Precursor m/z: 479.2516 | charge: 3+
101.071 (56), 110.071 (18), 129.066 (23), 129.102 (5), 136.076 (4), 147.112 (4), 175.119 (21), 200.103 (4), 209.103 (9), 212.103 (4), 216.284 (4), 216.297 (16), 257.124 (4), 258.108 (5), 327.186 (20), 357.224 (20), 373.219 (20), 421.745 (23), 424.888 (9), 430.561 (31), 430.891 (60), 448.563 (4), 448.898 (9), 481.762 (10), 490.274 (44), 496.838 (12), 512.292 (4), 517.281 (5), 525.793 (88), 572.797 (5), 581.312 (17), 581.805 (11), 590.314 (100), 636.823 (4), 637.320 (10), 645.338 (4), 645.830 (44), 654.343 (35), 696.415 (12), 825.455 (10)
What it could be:
1. GAQEAHEAIRPTR (firm)
Molecular formula: C59H98N22O20; Calculated monoisotopic mass: 1434.7328 Da; Backbone bonds with an ion: 8 of 12; Stretches of unproven order: G1-A2, A8-R10, P11-T12
Annotated peaks:
m/z 590.314: y10^2+
m/z 525.793: y9^2+
m/z 101.071: a2
m/z 490.274: y8^2+
m/z 645.830: y11-NH3^2+
m/z 654.343: y11^2+
m/z 129.066: b2
m/z 421.745: y7^2+
m/z 175.119: y1
m/z 373.219: y3
m/z 357.224: y6^2+
m/z 110.071: immonium H
m/z 581.312: y10-H2O^2+
m/z 696.415: y6-NH3
m/z 581.805: y10-NH3^2+
m/z 481.762: y8-NH3^2+
m/z 825.455: y7-NH3
m/z 209.103: internal-AH
m/z 517.281: y9-NH3^2+
m/z 258.108: internal-QE
m/z 645.338: y11-H2O^2+
m/z 257.124: b3
m/z 512.292: y4-NH3
m/z 200.103: internal-AQ

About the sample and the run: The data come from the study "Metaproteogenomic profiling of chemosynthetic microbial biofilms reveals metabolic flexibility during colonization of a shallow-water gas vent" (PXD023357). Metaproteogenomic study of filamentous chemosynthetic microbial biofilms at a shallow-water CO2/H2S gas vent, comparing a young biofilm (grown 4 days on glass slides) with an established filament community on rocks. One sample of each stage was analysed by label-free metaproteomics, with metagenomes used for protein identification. Conditions of this sample: organism: microbial mat metagenome (Epsilon- and Gammaproteobacteria); material: filamentous microbial biofilm; setting: shallow-water marine gas vent, about 3 m depth; extract: total protein, Laemmli buffer and urea, in-gel trypsin digest; method: label-free nanoLC-MS/MS, C18, Q Exactive HF, data-dependent acquisition. The proteins were cleaved with trypsin.